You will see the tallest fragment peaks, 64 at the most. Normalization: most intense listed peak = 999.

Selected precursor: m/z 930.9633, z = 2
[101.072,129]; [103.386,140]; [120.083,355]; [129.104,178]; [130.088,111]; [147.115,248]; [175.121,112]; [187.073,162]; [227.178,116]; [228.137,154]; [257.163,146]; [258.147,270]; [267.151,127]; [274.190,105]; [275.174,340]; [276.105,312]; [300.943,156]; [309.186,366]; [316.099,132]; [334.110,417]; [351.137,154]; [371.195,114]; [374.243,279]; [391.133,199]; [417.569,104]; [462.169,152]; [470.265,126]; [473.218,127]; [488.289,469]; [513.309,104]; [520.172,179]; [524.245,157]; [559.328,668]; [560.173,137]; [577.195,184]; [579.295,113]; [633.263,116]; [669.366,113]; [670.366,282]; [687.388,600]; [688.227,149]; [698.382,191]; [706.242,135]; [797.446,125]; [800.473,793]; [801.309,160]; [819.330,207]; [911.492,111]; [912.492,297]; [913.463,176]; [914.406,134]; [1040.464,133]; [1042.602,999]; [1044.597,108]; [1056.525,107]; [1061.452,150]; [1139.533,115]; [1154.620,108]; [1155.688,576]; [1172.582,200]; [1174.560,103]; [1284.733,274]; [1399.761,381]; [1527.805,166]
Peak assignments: 101.072 immonium Q; 129.104 y1-18; 130.088 y1-17; 147.115 y1; 187.073 b2; 227.178 int(LL); 228.137 int(VQ); 257.163 y2-18; 258.147 y2-17; 275.174 y2; 276.105 int(M[+15.9949]Q); 316.099 b3-18; 334.110 b3; 371.195 int(ELQ); 374.243 y3; 391.133 int(M[+15.9949]QD); 462.169 b4; 488.289 y4; 559.328 y5; 560.173 b5-17; 577.195 b5; 670.366 y6-17; 687.388 y6; 688.227 b6-18; 706.242 b6; 800.473 y7; 801.309 b7-18; 819.330 b7; 912.492 y8-17; 914.406 b8-18; 1042.602 y9; 1061.452 b9; 1155.688 y10; 1284.733 y11; 1399.761 y12; 1527.805 y13
Putative peptide: GEM[+15.9949]QDELLELQANVQK (prob. 99%)
PTMs: oxidation on M3; Precursor error: +10.0 ppm; Matched intensity: 71%; Bond coverage: 13 of 15

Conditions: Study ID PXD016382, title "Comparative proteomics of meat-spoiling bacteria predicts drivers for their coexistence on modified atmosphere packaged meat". Sample details: material: bacterial cells; medium: meat simulation medium; time: exponential growth phase. The digest was prepared with trypsin. Instrument and fragmentation method: Q Exactive HF-X, HCD.